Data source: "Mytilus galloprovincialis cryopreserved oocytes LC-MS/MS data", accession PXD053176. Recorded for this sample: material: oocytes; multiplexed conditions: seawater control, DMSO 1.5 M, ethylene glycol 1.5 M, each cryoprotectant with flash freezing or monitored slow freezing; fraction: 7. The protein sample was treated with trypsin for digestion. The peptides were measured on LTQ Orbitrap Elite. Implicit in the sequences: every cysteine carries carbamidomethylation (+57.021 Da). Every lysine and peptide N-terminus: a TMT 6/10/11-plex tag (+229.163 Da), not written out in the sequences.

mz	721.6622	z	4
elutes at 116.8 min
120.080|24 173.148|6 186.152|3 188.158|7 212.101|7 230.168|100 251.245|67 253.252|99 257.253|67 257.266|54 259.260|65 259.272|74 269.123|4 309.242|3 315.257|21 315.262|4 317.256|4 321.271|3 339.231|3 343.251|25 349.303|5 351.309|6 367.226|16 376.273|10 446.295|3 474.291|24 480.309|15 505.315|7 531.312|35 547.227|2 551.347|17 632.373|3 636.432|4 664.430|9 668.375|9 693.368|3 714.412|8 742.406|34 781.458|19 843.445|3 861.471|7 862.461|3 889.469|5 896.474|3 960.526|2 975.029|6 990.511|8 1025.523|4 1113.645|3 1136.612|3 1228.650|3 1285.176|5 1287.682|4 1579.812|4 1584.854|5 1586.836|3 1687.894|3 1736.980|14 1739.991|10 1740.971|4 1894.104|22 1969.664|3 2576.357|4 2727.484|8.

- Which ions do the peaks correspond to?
  376.273: y1; 505.315: y2; 668.375: y3; 781.458: y4; 1025.523: y6; 1894.104: y10; 343.251: b1; 474.291: b2; 531.312: b3; 742.406: b5; 889.469: b6; 990.511: b7; 315.257: a1; 446.295: a2; 714.412: a5; 269.123: GPN internal; 120.080: immonium F; 230.168: whole tag

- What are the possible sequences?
  IMGPNFTPGKKEDLYEK (prob. 99%)

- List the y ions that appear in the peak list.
  y1, y2, y3, y4, y6 and y10.

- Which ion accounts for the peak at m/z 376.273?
  m/z 376.273 corresponds to y1, i.e. the last residue (K), charge 1+.

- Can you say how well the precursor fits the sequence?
  The error is -6.6 ppm, given a calculated m/z of 721.6670.

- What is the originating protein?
  Elongation factor 2 (MGAL_10B026869, A0A8B6EYD8), residues 413 to 429.